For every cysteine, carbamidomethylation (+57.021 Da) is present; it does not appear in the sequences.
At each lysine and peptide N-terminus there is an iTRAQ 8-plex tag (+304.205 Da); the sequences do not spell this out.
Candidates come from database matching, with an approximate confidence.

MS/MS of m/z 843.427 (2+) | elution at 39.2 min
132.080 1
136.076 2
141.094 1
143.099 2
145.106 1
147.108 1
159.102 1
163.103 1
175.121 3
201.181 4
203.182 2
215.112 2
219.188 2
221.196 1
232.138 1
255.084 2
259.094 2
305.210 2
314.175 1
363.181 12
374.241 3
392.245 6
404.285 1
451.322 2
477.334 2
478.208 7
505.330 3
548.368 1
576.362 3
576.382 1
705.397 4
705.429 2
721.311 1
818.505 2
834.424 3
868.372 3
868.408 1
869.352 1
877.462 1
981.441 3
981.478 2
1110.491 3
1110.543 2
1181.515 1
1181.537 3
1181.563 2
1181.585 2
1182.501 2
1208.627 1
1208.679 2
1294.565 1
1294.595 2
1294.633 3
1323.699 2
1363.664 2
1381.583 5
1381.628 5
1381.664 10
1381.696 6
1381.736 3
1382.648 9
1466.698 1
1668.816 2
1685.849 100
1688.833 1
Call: SLAEIFQDDMGR, probability 0.99
PTMs: only the fixed ones
Formula: C65[13C]7H116N19[15N]O24S
Calculated monoisotopic mass: 1684.8397 Da
Matched intensity: 62%
Bond coverage: 9 of 11
Annotation:
175.12,y1+
215.11,y2-NH3+
232.14,y2+
305.21,cleaved tag
363.18,y3+
392.25,b1+
477.33,a2+
478.21,y4+
505.33,b2+
548.37,a3+
576.36,b3+
705.40,b4+
818.51,b5+
834.42,prec-H2O++
868.37,y7+
981.44,y8+
1110.49,y9+
1181.52,y10+
1208.63,b8+
1294.60,y11+
1323.70,b9+
1685.85,prec+

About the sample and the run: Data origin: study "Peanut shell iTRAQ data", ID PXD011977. The origin of the sample is Arachis hypogaea. Recorded for this sample: run type: fraction series; material: shell; extract: high-pH reversed-phase peptide fraction; itraq channels: mixed treatment conditions. The proteins were cleaved with trypsin. Spectra were acquired on TripleTOF 5600.